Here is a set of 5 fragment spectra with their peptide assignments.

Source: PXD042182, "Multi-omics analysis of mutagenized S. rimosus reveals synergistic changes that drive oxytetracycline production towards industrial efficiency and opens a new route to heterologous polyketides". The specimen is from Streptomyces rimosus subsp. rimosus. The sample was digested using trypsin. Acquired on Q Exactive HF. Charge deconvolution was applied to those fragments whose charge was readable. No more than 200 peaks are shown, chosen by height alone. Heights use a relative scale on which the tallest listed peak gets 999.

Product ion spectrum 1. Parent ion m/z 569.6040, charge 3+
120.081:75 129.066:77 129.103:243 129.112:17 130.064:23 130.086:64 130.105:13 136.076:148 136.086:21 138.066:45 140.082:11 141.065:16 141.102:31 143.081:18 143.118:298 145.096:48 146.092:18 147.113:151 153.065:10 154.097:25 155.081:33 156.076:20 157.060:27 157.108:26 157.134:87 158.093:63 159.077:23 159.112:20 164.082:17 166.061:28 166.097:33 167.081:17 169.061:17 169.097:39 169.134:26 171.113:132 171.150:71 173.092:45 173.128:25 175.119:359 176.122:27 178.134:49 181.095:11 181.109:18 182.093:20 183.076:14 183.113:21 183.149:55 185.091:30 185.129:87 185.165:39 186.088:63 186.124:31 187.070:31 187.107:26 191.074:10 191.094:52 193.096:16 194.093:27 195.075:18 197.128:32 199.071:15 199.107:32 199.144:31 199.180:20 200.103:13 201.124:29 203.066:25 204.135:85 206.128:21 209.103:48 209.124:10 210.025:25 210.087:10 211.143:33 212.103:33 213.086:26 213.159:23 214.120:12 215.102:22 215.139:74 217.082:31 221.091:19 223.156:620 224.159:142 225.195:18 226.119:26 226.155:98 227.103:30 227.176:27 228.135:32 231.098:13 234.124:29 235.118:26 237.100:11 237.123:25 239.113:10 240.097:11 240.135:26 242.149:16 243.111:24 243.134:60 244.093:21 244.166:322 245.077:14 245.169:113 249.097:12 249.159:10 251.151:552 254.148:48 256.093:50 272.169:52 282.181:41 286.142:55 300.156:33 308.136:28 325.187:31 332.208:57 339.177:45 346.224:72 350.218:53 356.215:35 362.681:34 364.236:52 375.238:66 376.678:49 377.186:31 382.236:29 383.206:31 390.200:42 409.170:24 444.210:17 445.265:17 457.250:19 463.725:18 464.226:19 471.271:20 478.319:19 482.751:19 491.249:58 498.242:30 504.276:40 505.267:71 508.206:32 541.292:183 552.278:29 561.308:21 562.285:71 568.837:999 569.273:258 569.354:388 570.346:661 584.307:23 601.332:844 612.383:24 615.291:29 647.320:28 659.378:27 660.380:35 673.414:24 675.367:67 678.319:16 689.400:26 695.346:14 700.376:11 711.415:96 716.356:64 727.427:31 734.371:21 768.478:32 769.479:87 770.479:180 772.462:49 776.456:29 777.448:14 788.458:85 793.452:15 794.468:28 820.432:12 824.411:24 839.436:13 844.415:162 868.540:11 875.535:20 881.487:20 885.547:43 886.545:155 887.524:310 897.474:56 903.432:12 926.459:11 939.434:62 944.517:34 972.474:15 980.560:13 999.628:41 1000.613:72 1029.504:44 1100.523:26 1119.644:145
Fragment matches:
129.112 → imm(R)
136.076 → imm(Y)
143.118 → a_2
157.108 → y_1-H2O
158.093 → y_1-NH3
171.113 → b_2
175.119 → y_1
176.122 → y_1 isotope
243.111 → int GQG
244.093 → int GAD
286.142 → b_3
375.238 → y_3
444.210 → b_5
504.276 → y_4
584.307 → y_5-NH3
601.332 → y_5
678.319 → b_7
716.356 → y_6
844.415 → y_8
972.474 → y_9
1029.504 → y_10
1100.523 → y_11
Possible identities: {"AVDTGYAGQGADPETVR": "99%"}
Precursor mass error: -0.3 ppm

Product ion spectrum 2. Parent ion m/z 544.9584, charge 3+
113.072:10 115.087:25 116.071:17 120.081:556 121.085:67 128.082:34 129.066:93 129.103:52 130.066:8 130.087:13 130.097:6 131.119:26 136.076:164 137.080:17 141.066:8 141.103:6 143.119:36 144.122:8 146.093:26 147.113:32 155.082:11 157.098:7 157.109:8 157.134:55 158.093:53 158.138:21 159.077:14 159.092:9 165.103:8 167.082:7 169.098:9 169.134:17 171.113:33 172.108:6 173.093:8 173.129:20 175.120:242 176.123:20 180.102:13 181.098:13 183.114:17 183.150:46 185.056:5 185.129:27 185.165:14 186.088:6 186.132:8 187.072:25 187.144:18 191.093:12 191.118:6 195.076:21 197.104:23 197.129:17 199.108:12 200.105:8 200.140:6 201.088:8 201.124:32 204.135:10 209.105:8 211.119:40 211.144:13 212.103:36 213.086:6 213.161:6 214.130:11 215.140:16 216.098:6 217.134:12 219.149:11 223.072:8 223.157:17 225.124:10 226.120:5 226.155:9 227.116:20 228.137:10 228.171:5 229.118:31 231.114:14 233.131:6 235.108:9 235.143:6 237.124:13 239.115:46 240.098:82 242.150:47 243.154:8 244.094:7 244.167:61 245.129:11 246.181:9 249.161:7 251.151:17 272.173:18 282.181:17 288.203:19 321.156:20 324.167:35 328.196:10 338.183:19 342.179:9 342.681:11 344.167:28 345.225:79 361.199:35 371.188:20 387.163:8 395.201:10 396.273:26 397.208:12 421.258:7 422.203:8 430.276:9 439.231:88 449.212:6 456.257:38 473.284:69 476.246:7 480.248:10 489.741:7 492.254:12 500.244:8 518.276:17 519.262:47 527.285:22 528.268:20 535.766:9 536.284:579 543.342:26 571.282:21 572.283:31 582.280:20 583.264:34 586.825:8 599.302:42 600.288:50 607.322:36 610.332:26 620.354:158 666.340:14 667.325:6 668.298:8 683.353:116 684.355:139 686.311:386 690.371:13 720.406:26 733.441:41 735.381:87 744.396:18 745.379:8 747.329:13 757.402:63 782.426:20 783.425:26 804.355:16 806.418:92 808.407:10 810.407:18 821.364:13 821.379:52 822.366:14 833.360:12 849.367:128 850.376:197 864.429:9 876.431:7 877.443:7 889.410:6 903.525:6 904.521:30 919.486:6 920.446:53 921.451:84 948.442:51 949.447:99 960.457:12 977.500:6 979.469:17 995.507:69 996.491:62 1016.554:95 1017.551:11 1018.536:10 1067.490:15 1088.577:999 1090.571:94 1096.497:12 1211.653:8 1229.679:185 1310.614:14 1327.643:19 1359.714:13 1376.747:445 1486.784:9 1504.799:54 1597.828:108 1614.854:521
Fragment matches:
120.081 → imm(F)
121.085 → imm(F) isotope
157.109 → y_1-H2O
158.093 → y_1-NH3
175.120 → y_1
176.123 → y_1 isotope
239.115 → b_2-H2O
240.098 → b_2-NH3
282.181 → int PIA
288.203 → y_2
328.196 → y_3-NH3
345.225 → y_3
361.199 → int FGR
387.163 → b_3-NH3
395.201 → y_7-NH3++
397.208 → int PIAD
456.257 → y_4-NH3
473.284 → y_4
572.283 → b_10-NH3++
599.302 → b_5-H2O
600.288 → b_5-NH3
620.354 → y_5
735.381 → y_6
744.396 → y_13-NH3++
806.418 → y_7
995.507 → b_9-H2O
996.491 → b_9-NH3
1016.554 → y_9
1017.551 → y_9 isotope
1229.679 → y_11
1359.714 → y_12-NH3
1376.747 → y_12
1486.784 → y_13-H2O
1504.799 → y_13
Possible identities: {"QQFGRPIADFQGLR": "99%"}
Precursor mass error: +0.1 ppm

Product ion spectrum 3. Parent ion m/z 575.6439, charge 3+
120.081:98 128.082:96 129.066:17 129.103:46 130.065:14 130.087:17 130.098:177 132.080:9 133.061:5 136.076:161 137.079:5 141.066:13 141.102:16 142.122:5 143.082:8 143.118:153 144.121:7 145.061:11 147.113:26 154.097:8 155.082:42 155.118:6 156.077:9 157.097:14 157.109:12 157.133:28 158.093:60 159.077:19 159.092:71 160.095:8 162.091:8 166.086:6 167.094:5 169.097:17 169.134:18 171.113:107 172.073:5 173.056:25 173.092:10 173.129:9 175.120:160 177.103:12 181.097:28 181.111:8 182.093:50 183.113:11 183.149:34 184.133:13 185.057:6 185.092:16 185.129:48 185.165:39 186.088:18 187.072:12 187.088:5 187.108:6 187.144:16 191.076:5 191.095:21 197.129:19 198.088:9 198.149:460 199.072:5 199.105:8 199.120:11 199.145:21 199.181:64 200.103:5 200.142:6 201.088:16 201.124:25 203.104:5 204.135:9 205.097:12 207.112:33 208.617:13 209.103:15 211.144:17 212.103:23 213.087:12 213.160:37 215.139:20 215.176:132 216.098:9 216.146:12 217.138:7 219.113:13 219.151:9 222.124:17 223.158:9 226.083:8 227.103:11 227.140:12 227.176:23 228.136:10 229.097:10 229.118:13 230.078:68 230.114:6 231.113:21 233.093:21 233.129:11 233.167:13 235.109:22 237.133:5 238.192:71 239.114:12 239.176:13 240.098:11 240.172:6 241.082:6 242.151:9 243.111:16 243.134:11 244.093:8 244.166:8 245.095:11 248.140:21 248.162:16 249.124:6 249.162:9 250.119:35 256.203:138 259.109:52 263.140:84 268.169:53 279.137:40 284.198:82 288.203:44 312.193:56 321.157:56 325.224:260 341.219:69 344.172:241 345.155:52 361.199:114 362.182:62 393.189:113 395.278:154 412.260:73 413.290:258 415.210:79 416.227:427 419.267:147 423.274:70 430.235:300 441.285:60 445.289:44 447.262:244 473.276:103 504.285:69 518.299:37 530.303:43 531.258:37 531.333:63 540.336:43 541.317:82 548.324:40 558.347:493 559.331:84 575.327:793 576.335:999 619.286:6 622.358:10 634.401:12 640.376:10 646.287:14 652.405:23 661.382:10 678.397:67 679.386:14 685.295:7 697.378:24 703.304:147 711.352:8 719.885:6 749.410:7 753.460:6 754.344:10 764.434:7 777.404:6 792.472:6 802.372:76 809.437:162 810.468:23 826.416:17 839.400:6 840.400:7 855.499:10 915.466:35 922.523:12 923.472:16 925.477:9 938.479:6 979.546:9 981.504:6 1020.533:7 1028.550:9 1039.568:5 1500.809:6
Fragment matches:
143.118 → a_2
144.121 → a_2 isotope
157.109 → y_1-H2O
158.093 → y_1-NH3
171.113 → b_2
175.120 → y_1
200.103 → y_4-NH3++
208.617 → y_4++
244.166 → a_3
416.227 → y_4
531.258 → y_5
646.287 → y_6
679.386 → b_8-H2O
685.295 → y_7-H2O
703.304 → y_7
792.472 → b_9-H2O
802.372 → y_8
810.468 → b_9
915.466 → y_9
1028.550 → y_10
Possible identities: {"GITPGLGTLLVGDDPGSR": "90%"}
Precursor mass error: -0.3 ppm

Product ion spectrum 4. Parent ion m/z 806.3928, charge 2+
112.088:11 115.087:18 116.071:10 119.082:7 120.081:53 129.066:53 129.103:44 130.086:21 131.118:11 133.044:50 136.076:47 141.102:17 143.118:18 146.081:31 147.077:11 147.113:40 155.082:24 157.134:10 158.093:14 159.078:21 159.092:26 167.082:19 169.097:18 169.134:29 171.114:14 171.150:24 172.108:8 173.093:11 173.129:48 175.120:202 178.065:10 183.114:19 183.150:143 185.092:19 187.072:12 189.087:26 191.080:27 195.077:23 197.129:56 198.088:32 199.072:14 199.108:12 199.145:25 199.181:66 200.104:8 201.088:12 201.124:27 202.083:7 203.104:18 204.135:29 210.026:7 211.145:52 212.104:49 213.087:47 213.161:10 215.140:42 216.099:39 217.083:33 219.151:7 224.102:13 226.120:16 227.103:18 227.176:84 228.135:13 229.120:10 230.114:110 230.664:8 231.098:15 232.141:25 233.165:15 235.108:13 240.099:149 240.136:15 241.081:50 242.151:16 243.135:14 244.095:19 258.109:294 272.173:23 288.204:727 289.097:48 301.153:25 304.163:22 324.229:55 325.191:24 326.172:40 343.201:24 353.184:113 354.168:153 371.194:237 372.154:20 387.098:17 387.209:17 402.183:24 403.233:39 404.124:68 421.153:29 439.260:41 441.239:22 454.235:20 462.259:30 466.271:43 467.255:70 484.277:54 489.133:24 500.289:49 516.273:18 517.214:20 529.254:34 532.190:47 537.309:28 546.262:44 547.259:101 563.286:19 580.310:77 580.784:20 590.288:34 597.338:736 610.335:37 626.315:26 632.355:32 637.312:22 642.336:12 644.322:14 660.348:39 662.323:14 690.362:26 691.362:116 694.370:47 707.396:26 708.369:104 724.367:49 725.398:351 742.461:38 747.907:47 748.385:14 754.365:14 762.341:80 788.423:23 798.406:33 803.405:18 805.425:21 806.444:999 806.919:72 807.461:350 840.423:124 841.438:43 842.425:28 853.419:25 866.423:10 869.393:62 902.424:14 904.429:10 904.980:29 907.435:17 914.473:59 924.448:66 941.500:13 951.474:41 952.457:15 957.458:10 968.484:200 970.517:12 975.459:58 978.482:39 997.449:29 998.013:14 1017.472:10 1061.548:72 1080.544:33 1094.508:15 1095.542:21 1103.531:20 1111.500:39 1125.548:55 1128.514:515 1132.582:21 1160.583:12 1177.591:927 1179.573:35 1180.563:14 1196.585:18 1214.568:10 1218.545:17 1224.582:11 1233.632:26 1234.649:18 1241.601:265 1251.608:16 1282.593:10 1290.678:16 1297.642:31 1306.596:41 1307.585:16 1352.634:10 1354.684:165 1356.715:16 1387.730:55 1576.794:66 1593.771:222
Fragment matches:
112.088 → imm(R-NH3)
133.044 → imm(C(cam))
158.093 → y_1-NH3
175.120 → y_1
185.092 → int PD-CO
199.181 → int LL-CO
201.124 → int DL-CO
213.087 → int PD
215.140 → int EL-CO
216.099 → int QD-CO
226.120 → int QP
227.176 → int LL
229.120 → int DL
230.114 → a_2
240.099 → b_2-H2O
241.081 → b_2-NH3
243.135 → int EL
244.095 → int QD
258.109 → b_2
288.204 → y_2
289.097 → int C[Carbamidomethyl]Q
326.172 → int PDL
343.201 → a_3
353.184 → b_3-H2O
354.168 → b_3-NH3
371.194 → b_3
372.154 → int QDQ
387.209 → int LLC[Carbamidomethyl]
402.183 → int LC[Carbamidomethyl]Q
403.233 → y_3
404.124 → int C[Carbamidomethyl]QD
466.271 → b_4-H2O
467.255 → b_4-NH3
484.277 → b_4
500.289 → y_4
517.214 → int LC[Carbamidomethyl]QD
580.310 → y_5-NH3
597.338 → y_5
708.369 → y_6-NH3
725.398 → y_6
754.365 → b_6-H2O
840.423 → y_7
869.393 → b_7-H2O
968.484 → y_8
997.449 → b_8-H2O
1128.514 → y_9
1224.582 → y_10-NH3
1241.601 → y_10
1354.684 → y_11
Possible identities: {"QELLC[Carbamidomethyl]QDQPPDLR": "99%"}
Precursor mass error: -0.7 ppm

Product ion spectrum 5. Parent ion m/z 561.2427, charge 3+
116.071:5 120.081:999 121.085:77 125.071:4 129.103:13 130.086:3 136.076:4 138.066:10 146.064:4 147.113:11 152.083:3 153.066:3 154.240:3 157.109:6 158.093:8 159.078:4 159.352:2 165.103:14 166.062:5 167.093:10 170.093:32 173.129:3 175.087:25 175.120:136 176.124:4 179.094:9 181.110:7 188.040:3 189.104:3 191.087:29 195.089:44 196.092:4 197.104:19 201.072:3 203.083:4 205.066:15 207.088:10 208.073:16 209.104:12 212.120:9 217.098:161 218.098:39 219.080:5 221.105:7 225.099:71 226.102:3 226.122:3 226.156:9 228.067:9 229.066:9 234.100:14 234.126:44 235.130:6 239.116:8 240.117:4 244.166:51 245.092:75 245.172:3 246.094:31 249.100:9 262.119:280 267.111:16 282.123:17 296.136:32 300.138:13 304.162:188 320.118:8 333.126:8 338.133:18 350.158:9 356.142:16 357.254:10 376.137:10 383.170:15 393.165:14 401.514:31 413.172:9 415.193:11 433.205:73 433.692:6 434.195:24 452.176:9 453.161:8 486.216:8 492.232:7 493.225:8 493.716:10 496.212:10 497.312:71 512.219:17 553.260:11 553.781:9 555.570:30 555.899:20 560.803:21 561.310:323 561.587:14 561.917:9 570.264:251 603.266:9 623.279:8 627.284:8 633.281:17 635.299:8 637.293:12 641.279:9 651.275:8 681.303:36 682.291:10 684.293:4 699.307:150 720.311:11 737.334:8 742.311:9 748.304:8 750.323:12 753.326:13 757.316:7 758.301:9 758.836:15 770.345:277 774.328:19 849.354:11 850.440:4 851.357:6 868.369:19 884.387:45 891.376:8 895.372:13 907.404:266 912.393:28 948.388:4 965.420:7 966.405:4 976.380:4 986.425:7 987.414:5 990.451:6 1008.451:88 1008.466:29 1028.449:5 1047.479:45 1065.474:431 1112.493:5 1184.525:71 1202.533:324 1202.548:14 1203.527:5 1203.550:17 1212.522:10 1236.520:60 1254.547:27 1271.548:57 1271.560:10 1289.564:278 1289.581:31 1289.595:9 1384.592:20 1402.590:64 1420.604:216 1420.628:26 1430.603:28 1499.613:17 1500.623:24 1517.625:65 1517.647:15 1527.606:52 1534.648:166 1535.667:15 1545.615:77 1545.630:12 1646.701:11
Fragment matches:
120.081 → imm(F)
121.085 → imm(F) isotope
157.109 → y_1-H2O
158.093 → y_1-NH3
159.078 → int GT
167.093 → int HG-CO
175.120 → y_1
176.124 → y_1 isotope
181.110 → int HA-CO
191.087 → int MS-CO
195.089 → int HG
196.092 → int HG isotope
197.104 → int SH-CO
207.088 → int SH-H2O
209.104 → int HA
219.080 → int MS
221.105 → int TH-H2O
225.099 → int SH
226.102 → int SH isotope
234.126 → a_2
235.130 → a_2 isotope
239.116 → int TH
245.092 → b_2-NH3
246.094 → b_2-NH3 isotope
249.100 → int EH-H2O
262.119 → b_2
267.111 → int EH
282.123 → int SHG
296.136 → int HGT
304.162 → y_2
333.126 → int NMS
350.158 → y_5++
356.142 → int MSH
376.137 → b_3-NH3
383.170 → int SHGT
415.193 → y_3-H2O
433.205 → y_3
496.212 → y_8-NH3++
512.219 → y_13+++
555.570 → precursor-NH3+++
555.899 → precursor-NH3+++ isotope
570.264 → y_4
681.303 → y_5-H2O
699.307 → y_5
757.316 → b_7-H2O
758.301 → b_7-NH3
770.345 → y_6
907.404 → y_7
1008.451 → y_8
1065.474 → y_9
1184.525 → y_10-H2O
1202.533 → y_10
1203.527 → y_10 isotope
1271.548 → y_11-H2O
1289.564 → y_11
1402.590 → y_12-H2O
1420.604 → y_12
1517.625 → y_13-NH3
1534.648 → y_13
Possible identities: {"FNMSHGTHAEHEER": "99%"}
Precursor mass error: -0.0 ppm